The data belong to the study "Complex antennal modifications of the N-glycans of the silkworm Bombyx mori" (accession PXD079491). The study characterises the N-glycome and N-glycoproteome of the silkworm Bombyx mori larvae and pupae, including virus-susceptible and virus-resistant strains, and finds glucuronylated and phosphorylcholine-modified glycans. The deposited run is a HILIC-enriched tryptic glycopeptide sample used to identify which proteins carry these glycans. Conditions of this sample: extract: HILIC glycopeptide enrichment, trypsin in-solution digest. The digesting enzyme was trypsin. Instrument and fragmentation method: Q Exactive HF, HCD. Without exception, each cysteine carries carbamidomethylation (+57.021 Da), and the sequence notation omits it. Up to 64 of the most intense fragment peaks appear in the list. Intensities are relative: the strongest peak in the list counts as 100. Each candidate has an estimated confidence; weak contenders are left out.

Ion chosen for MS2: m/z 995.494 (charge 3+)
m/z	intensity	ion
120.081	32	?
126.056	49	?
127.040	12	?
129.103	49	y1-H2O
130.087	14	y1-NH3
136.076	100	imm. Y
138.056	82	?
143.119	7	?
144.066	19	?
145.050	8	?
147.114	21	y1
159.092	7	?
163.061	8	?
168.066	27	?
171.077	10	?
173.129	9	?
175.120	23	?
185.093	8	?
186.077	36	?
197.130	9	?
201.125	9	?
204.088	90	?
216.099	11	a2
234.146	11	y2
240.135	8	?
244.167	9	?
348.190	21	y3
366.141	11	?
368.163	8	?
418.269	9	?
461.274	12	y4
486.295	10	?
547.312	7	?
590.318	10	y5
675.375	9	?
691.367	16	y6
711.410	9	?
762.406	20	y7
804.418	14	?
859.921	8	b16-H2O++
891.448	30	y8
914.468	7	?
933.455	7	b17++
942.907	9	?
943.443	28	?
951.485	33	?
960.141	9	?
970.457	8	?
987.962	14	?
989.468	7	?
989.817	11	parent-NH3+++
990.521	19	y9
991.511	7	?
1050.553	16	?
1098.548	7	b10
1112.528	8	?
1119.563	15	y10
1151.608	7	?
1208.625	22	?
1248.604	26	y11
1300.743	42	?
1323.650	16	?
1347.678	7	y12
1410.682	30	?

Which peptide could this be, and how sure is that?
- ENDSIQKPSVYSTSTVEEVEATEINSK: 99%

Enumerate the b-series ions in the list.
b10 and b17.